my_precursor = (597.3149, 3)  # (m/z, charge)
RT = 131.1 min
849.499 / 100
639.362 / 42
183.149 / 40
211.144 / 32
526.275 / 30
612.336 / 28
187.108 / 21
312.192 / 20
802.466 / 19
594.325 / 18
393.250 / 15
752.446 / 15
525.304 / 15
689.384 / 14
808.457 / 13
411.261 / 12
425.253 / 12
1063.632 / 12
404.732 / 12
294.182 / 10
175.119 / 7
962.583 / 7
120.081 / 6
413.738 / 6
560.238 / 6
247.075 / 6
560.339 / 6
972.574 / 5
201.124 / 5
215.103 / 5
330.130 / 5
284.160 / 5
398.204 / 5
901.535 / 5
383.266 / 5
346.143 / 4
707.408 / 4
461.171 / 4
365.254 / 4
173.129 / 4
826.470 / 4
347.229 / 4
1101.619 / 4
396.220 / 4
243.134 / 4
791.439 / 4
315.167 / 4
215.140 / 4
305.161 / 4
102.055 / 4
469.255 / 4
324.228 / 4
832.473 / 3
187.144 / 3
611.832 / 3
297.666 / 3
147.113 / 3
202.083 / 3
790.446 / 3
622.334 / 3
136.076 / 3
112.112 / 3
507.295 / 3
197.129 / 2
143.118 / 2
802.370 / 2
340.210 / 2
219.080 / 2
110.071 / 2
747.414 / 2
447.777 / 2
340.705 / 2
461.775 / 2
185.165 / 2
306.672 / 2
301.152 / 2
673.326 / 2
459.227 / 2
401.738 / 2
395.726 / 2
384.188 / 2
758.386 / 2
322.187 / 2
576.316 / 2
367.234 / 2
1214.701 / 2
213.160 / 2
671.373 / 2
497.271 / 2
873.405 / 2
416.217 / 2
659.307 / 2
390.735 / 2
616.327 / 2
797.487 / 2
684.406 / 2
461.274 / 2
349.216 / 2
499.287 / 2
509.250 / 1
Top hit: DVDM[Oxidation]VIEAVIENVSLK
Estimated probability: 0.90
Mods: oxidation on M4 | Monoisotopic mass: 1788.9179 Da | Precursor mass error: +2.8 ppm | Intensity explained: 14% | Cleavages seen: 11 of 15 | Neutral mass: 1788.923 Da | Order not shown by the fragments: D1-V2, M4-V5, N12-V13, S14-L15
Identified fragments:
mz,ion
147.113,y1
347.229,y3
560.339,y5
689.384,y6
802.466,y7
401.738,y7^2
901.535,y8
972.574,y9
1101.619,y10
1214.701,y11
215.103,b2
330.130,b3
215.140,y4-NH3^2
671.373,y6-H2O
187.108,a2
102.055,Imm-E

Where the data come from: Phenol protein extraction with phosphatase inhibitors, SP3 trypsin digestion, TiO2 phosphopeptide enrichment; nanoLC (PepMap Neo C18, 120 min gradient) on Orbitrap Exploris 240, data-dependent HCD, label-free. The sample: organism: Phelipanche ramosa; material: seeds. Enzymatic digestion was performed using trypsin. Acquisition: HCD on Orbitrap Exploris 240.